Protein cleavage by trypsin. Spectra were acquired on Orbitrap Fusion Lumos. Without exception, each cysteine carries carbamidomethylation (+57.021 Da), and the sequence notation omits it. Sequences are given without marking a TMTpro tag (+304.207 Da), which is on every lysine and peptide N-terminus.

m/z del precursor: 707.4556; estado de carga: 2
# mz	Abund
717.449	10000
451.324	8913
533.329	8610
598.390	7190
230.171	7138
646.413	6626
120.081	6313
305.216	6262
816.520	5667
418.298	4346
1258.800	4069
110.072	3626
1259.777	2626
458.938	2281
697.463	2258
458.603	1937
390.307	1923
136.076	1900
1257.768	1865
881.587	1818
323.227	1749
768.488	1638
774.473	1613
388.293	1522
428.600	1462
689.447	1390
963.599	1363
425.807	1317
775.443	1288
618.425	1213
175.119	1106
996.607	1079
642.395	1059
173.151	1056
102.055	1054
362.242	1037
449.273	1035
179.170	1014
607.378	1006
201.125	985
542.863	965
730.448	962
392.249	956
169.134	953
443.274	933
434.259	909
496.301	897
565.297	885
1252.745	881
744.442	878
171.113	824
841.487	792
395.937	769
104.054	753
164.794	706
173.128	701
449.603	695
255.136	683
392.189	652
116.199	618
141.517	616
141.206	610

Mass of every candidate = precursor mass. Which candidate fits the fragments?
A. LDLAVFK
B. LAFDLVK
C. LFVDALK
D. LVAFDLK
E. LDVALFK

A; LDLAVFK.

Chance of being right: 99%
Fragment ions: 451.324 y1 | 598.390 y2 | 697.463 y3 | 768.488 y4 | 881.587 y5 | 996.607 y6 | 418.298 b1 | 533.329 b2 | 646.413 b3 | 717.449 b4 | 816.520 b5 | 963.599 b6 | 390.307 a1 | 618.425 a3 | 171.113 internal-AV | 120.081 F immonium | 305.216 intact tag